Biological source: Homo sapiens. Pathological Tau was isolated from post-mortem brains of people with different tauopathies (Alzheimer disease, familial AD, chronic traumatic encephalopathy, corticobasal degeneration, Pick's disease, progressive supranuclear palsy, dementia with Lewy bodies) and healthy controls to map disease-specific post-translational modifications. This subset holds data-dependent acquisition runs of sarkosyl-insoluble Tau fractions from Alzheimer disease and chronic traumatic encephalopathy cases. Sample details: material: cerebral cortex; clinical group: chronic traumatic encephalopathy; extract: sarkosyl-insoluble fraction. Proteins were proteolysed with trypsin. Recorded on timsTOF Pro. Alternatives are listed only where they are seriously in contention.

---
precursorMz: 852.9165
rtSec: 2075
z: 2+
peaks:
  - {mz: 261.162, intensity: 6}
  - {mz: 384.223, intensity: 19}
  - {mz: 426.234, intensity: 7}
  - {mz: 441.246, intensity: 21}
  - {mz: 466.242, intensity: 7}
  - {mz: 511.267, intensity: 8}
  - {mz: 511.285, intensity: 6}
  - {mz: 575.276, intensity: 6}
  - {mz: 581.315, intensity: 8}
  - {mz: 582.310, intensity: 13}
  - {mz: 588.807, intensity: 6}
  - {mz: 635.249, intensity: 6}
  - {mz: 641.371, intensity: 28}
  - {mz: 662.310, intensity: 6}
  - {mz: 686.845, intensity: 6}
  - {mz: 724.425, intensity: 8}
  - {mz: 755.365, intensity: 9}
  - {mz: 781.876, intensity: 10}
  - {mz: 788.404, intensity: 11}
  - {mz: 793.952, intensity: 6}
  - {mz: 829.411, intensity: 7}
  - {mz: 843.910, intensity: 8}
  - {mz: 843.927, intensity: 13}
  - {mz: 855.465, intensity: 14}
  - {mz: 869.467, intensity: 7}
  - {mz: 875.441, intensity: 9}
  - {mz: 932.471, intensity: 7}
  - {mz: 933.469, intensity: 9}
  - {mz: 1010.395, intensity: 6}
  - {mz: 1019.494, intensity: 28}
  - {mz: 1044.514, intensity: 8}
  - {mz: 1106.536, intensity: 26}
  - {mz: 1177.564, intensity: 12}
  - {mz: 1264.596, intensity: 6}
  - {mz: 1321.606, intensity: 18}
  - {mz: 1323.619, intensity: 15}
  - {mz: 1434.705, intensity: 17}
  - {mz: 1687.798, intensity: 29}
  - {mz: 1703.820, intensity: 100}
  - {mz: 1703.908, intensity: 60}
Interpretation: AAGALGSASSGSM[Oxidation]PNLAAR
Match confidence: high
PTMs: oxidation on M13; Formula: C68H117N23O26S; Calculated monoisotopic mass: 1703.8261 Da; Backbone bonds with an ion: 11 of 18; From protein: FERM domain-containing protein 4A (FRMD4A, Q9P2Q2); Taxon: Homo sapiens; Neutral mass: 1703.818 Da; Residues whose order the peaks leave open: G3-A4, P14-R19
Marked peaks:
- y6, 641.371
- y10, 1019.494
- y11, 1106.536
- b6, 441.246
- b5, 384.223
- y14, 1321.606
- y15, 1434.705
- y12, 1177.564
- y7, 788.404
- y17(2+), 781.876
- y8, 875.441
- b10-18, 755.365
- precursor-18(2+), 843.910
- b8-18, 581.315
- y9, 932.471
- y13, 1264.596